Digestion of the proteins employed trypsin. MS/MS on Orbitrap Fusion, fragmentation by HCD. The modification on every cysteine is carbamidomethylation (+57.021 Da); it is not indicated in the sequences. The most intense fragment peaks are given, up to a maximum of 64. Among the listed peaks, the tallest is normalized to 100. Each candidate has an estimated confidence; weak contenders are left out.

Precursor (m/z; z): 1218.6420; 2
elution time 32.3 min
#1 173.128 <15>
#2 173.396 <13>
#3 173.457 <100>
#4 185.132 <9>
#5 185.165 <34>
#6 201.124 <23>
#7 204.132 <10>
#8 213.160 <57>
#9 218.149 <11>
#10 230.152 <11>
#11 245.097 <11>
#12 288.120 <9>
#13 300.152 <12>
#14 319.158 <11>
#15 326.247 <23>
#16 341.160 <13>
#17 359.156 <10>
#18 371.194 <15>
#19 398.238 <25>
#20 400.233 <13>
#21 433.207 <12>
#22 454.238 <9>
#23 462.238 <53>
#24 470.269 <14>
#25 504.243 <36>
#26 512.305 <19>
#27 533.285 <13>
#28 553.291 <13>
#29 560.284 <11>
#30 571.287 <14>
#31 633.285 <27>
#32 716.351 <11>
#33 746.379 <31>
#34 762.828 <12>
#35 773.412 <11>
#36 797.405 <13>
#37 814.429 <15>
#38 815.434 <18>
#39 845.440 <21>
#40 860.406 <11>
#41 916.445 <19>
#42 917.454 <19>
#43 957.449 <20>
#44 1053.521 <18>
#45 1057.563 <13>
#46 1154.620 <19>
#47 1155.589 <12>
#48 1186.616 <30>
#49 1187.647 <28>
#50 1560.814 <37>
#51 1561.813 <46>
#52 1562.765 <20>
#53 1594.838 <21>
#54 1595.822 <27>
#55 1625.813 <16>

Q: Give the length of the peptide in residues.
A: Residues: 23.

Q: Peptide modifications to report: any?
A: Yes, the peptide carries oxidation on M10.

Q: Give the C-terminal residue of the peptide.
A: Lysine, written K.

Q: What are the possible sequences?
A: IVIADATKPM(+15.99)DVLHAVLEANDGK
Assignment confidence: 99%

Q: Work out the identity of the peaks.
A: 185.165 a2; 204.132 y2; 213.160 b2; 288.120 DAT internal; 319.158 y3; 326.247 b3; 359.156 ADAT internal; 371.194 IADA internal; 398.238 ATKP internal; 433.207 y4; 504.243 y5; 512.305 b5; 633.285 y6; 746.379 y7; 845.440 y8; 1053.521 y10